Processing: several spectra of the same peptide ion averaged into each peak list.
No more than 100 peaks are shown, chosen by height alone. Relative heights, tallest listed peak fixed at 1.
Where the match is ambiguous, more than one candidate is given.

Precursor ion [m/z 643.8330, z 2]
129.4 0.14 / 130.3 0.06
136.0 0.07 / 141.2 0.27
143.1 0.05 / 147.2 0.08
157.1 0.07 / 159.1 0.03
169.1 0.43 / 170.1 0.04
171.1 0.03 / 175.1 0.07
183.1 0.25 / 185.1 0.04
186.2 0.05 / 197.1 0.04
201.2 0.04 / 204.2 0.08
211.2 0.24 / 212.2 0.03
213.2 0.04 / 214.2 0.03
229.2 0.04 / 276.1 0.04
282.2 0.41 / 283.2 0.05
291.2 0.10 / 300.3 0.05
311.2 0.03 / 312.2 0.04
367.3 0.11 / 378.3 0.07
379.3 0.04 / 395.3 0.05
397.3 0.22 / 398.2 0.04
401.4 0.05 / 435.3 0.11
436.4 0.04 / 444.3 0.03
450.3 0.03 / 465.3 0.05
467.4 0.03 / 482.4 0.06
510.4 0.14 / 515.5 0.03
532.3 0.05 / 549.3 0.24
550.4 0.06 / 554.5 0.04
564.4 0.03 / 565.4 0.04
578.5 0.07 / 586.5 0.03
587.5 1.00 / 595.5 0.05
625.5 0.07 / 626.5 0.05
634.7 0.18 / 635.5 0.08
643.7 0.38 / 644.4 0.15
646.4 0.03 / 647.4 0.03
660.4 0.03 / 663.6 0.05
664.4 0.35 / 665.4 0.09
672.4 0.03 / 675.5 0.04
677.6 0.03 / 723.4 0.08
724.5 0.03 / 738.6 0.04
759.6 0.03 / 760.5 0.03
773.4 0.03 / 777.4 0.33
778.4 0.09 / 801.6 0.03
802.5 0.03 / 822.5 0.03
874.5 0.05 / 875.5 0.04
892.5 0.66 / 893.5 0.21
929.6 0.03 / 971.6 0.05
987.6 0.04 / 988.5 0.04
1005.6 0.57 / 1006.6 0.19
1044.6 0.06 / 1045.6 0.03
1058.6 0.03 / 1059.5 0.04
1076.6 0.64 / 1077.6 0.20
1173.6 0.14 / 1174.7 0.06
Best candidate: LPALDIDNGSSGK
P(correct): 99%
Modifications: none
Theoretical neutral mass: 1285.6514 Da
Peak labels: 147.2 is y1, 183.1 is a2, 186.2 is y2-H2O, 204.2 is y2, 211.2 is b2, 282.2 is b3, 291.2 is y3, 367.3 is a4, 395.3 is b4, 435.3 is y5, 436.4 is y5+i, 482.4 is a5, 510.4 is b5, 532.3 is y6-NH3, 549.3 is y6, 550.4 is y6+i, 587.5 is y12^2, 634.7 is precursor-H2O^2, 646.4 is y7-H2O, 647.4 is y7-NH3, 664.4 is y7, 665.4 is y7+i, 738.6 is b7, 760.5 is y8-NH3, 777.4 is y8, 778.4 is y8+i, 874.5 is y9-H2O, 892.5 is y9, 893.5 is y9+i, 987.6 is y10-H2O, 988.5 is y10-NH3, 1005.6 is y10, 1006.6 is y10+i, 1058.6 is y11-H2O, 1059.5 is y11-NH3, 1076.6 is y11, 1077.6 is y11+i, 1173.6 is y12, 1174.7 is y12+i

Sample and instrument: The biological material was derived from Zea mays. Spectra were acquired by HCD fragmentation. Fragment masses are of low resolution, good to about 0.5 m/z.